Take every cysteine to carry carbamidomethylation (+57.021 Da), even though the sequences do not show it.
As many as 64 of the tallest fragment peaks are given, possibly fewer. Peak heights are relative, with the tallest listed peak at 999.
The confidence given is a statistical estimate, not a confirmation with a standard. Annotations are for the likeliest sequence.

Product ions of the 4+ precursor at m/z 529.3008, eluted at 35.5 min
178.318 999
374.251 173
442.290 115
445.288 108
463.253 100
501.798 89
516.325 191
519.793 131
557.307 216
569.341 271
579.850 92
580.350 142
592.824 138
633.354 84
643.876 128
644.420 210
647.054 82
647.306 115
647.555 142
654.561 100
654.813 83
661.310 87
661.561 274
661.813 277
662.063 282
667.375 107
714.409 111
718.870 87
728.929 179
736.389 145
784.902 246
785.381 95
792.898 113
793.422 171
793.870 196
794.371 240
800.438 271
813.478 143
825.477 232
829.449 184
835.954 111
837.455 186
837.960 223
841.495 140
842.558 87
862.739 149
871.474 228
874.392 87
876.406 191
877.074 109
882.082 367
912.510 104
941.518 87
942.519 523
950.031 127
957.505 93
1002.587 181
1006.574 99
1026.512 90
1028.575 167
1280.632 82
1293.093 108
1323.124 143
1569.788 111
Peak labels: 442.29 (z4), 829.45 (z8), 957.51 (z9), 557.31 (z10^2), 736.39 (z13^2), 835.95 (z15^2), 871.47 (z16^2), 633.35 (z17^3), 800.44 (b14^2), 942.52 (b17^2), 374.25 (c3), 445.29 (c4), 516.33 (c5), 644.42 (c6), 842.56 (c8), 1002.59 (c9), 501.80 (c9^2), 579.85 (c10^2), 643.88 (c11^2), 728.93 (c13^2), 837.46 (c15^2), 667.38 (c18^3), 837.96 (c15^2 isotope)
Best candidate: SLRAAKVVCRQLGCGRAVL, 99%
Intensity explained: 36%
Backbone bonds with an ion: 14 of 18
Protein: CD5 antigen-like (CD5L, O43866)
Organism: Homo sapiens
Measured neutral mass: 2113.174 Da
Order not fixed by the main ion series: S1-L2, L12-G13, R16-A17

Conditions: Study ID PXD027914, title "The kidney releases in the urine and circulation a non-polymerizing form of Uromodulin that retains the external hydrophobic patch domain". The sample analysed here came from Homo sapiens. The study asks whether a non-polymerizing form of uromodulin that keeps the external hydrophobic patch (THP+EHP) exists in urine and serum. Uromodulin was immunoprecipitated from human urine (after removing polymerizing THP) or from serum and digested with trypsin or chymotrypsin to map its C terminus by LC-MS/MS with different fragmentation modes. Sample conditions: method: Orbitrap Fusion Lumos, chymotrypsin digest, EThcD. The peptides come from proteins digested with chymotrypsin. Peptide fragmentation: EThcD.